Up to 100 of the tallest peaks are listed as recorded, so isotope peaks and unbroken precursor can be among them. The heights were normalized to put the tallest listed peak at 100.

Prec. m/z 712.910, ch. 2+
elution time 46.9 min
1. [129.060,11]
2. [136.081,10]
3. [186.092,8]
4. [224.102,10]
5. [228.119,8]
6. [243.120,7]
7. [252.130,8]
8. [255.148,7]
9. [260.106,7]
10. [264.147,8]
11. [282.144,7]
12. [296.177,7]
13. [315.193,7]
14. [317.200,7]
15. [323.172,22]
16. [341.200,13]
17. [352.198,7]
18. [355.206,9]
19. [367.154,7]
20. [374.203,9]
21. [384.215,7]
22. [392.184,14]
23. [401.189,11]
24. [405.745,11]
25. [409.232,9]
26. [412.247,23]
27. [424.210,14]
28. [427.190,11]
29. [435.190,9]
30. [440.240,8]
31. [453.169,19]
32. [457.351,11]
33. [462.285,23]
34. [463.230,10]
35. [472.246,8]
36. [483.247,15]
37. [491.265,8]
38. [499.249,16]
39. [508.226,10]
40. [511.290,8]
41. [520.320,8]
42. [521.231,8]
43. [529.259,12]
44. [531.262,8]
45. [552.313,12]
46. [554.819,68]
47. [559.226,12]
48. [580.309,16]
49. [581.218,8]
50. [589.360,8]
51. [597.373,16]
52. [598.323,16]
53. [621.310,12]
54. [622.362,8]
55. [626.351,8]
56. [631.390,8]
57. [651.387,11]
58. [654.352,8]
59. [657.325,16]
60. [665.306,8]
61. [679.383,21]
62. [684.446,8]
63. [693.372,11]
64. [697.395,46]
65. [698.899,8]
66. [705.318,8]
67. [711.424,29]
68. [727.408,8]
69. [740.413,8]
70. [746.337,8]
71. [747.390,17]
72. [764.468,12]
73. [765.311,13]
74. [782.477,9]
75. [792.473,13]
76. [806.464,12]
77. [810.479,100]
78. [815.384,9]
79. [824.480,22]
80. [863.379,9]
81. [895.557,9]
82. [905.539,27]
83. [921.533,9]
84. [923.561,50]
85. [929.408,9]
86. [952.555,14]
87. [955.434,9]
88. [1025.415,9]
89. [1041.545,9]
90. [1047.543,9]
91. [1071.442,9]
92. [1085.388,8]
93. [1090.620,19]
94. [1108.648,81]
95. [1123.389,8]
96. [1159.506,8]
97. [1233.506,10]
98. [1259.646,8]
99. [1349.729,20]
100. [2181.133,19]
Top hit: VPGSVASVLLQGLAGG (0.98)
Formula: C63H109N17O20 | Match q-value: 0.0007 | Species: Homo sapiens | Neutral mass: 1423.805 Da | Residues whose order the peaks leave open: V1-V5, L13-G16
Peak labels:
mz,ion
374.203,y5
440.240,b5
511.290,b6
598.323,b7
697.395,b8
810.479,b9
923.561,b10
1108.648,b12
186.092,y3-H2O
323.172,b4-H2O
580.309,b7-H2O
679.383,b8-H2O
792.473,b9-H2O
905.539,b10-H2O
1090.620,b12-H2O
782.477,a9
895.557,a10
499.249,internal PGSVAS

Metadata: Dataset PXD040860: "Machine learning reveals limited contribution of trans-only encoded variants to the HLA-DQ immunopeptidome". Species: Homo sapiens. Conditions of this sample: run type: fraction series; strain: IHW09013; material: HLA-homozygous B lymphoblastoid cells; medium: RPMI with 15% fetal bovine serum and sodium pyruvate; extract: HLA-DQ-bound peptides (SPVL3 antibody affinity eluate); fraction: RP-HPLC fraction 27. Which protease was used? None; the peptides were measured undigested. Which instrument? TripleTOF 5600.